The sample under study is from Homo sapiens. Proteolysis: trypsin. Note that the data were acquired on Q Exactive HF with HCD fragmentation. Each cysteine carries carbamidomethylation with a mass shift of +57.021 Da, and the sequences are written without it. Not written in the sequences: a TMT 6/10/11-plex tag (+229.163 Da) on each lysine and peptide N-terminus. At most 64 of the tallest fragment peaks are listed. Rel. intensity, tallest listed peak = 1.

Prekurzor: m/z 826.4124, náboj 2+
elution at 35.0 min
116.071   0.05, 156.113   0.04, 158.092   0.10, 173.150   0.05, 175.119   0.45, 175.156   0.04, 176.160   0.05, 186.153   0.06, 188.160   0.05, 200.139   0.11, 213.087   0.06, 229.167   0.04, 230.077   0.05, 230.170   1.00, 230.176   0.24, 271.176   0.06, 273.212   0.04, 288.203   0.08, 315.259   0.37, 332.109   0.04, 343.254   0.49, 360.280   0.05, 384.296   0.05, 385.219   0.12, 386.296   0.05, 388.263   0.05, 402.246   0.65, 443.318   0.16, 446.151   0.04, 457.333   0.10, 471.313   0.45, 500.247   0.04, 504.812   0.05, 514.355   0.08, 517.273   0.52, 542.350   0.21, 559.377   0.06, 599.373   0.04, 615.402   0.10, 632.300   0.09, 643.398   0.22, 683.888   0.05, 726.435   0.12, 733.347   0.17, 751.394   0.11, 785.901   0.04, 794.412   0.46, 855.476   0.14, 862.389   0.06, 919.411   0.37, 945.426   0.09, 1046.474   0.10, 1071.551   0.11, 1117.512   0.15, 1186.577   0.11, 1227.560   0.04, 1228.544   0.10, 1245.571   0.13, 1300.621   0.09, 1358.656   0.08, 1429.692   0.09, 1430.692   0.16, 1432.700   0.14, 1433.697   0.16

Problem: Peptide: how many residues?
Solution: 12 residues in total.

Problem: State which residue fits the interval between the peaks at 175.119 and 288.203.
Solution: Gap: 113.084 | Match: leucine or isoleucine (L/I) | Residue mass: 113.084

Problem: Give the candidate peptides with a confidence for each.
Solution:
1. LQATM[Oxidation]ETDDNIR, 99%

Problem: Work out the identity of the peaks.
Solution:
158.092	y1-17
175.119	y1
230.077	int(DN)
230.170	whole tag
271.176	y2-17
288.203	y2
315.259	a1
332.109	int(TDD)
343.254	b1
385.219	y3-17
402.246	y3
443.318	a2
446.151	int(TDDN)
471.313	b2
500.247	y4-17
514.355	a3
517.273	y4
542.350	b3
615.402	a4
632.300	y5
643.398	b4
726.435	b5-64
733.347	y6
794.412	prec-64^2
855.476	b6-64
862.389	y7
945.426	y8-64
1046.474	y9-64
1071.551	b8-64
1117.512	y10-64
1186.577	b9-64
1245.571	y11-64
1300.621	b10-64

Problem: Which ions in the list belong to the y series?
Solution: y1, y2, y3, y4, y5, y6 and y7.

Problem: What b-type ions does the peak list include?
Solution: b1, b2, b3 and b4.

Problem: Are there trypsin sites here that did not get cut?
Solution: There are none.